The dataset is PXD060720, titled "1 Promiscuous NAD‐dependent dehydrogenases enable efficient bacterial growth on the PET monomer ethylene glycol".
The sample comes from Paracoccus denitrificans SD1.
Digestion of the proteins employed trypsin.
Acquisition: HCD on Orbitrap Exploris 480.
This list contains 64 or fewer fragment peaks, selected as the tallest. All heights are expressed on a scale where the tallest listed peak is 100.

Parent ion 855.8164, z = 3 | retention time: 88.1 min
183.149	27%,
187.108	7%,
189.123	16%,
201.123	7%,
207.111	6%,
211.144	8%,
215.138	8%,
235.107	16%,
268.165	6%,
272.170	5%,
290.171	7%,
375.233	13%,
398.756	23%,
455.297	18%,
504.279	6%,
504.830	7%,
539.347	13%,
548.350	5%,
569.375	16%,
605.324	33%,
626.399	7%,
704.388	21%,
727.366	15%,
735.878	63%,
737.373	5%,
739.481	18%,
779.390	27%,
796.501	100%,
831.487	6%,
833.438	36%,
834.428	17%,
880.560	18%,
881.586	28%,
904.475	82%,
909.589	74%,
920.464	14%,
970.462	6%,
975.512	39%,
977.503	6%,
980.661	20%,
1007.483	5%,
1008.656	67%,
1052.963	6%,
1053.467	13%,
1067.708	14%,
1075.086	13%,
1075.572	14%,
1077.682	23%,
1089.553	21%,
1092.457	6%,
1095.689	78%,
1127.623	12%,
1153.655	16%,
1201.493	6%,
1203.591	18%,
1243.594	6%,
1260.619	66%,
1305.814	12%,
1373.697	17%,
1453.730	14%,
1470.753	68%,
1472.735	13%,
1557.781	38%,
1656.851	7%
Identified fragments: 183.15 int. PI-28, 187.11 int. VS, 201.12 int. VT, 211.14 int. PI, 215.14 int. IT, 268.17 int. PIG, 375.23 y3, 398.76 b8(2+), 455.30 b9(2+), 504.28 y4, 504.83 b10(2+), 539.35 b11-18(2+), 548.35 b11(2+), 569.38 b5, 605.32 y5, 626.40 b6, 704.39 y6, 727.37 y14-17(2+), 735.88 y14(2+), 739.48 b7, 779.39 y15(2+), 796.50 b8, 831.49 b17(2+), 833.44 y7, 881.59 a9, 904.48 y8, 909.59 b9, 975.51 y9, 980.66 a10, 1008.66 b10, 1077.68 b11-18, 1089.55 y10, 1095.69 b11, 1203.59 y11, 1243.59 y12-17, 1260.62 y12, 1305.81 b13, 1373.70 y13, 1453.73 y14-17, 1470.75 y14, 1557.78 y15, 1656.85 y16
Suggested sequence: RVVITGLGIVSPIGNNAAEVTESLR
Assignment confidence: 0.99
Calculated mass: 2564.4286 Da; Share of listed intensity explained: 83%; Bonds covered: 18 of 24; From protein: 3-oxoacyl-[acyl-carrier-protein] synthase 1 (Pden_1650, A1B2K3); Position in protein: 3-27; Taxon: Paracoccus denitrificans; Measured neutral mass: 2564.427 Da; Residues the ladder does not order: R1-T5, S23-R25